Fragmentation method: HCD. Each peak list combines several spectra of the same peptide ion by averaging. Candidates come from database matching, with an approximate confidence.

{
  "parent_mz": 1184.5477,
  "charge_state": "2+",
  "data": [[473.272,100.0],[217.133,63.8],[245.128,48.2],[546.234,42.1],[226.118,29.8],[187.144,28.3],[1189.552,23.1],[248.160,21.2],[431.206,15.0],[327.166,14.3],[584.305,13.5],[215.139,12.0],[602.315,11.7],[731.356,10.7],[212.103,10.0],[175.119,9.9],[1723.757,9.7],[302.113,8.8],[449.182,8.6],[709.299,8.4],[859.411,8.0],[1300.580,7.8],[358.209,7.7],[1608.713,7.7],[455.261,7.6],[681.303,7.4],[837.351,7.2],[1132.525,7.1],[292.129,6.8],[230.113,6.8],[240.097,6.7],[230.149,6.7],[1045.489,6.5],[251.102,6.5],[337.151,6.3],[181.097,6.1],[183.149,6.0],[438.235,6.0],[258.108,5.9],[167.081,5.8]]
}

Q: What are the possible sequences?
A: TLPFWDYQQGSWQEEPQTK (99%)

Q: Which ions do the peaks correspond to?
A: 473.272: y4, 217.133: int PF-CO, 245.128: int PF, 546.234: int PFWD, 226.118: int PQ, 187.144: a2, 1189.552: y10, 248.160: y2, 431.206: int PFW, 327.166: int PQT, 584.305: y5-H2O, 215.139: b2, 602.315: y5, 731.356: y6, 212.103: int QT-H2O, 1723.757: y14, 302.113: int WD, 449.182: int FWD, 709.299: int PFWDY, 859.411: y7, 1300.580: y11-NH3, 358.209: y3-H2O, 455.261: y4-H2O, 837.351: int PFWDYQ, 1132.525: y9, 292.129: int YQ, 230.113: int QT, 240.097: int QE-H2O, 230.149: y2-H2O, 1045.489: y8, 258.108: int QE